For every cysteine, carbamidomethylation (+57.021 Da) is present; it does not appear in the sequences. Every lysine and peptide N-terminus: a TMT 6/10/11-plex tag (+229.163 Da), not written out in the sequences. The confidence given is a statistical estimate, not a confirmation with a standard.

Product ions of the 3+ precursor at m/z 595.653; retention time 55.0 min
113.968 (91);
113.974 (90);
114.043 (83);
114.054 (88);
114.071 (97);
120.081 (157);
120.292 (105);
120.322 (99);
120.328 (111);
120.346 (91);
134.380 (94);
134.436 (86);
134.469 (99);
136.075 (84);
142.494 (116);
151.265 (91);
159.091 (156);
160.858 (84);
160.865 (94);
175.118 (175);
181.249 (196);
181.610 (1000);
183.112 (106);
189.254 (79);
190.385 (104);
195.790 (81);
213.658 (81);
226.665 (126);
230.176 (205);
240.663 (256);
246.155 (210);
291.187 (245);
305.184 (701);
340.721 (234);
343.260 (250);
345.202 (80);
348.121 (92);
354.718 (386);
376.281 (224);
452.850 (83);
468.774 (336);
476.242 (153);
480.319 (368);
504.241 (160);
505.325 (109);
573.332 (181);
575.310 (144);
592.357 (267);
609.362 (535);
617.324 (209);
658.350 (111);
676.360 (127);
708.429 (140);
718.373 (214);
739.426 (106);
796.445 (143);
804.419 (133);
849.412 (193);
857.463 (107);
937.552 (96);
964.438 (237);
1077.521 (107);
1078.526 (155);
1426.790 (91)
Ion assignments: 175.12 (y1+ +R); 246.16 (y2+ +A); 504.24 (y4+ +EE); 617.32 (y5+ +I); 718.37 (y6+ +T); 849.41 (y7+ +M); 964.44 (y8+ +D); 1077.52 (y9+ +L); 343.26 (b1+ +I); 480.32 (b2+ +H); 240.66 (b2++); 609.36 (b3+ +E); 305.18 (b3++); 708.43 (b4+ +V); 354.72 (b4++); 468.77 (b6++ +LD); 348.12 (internal-DMT)
Best hit: IHEVLDMTIEEAR (confident, 99%)
Molecular formula: C74[13C]4H130N19[15N]O25S
Backbone bonds with an ion: 11 of 12
From protein: UvrABC system protein A (uvrA, Q8X5U9)
Organism: Escherichia coli
Neutral mass: 1783.937 Da

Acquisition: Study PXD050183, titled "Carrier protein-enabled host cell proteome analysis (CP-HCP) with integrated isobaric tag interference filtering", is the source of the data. Organism of origin: Escherichia coli. Sample details: strain: DH5-alpha; material: cell lysate digest; medium: LB broth. Cleaved with trypsin. Instrument: Orbitrap Fusion; fragmentation: HCD.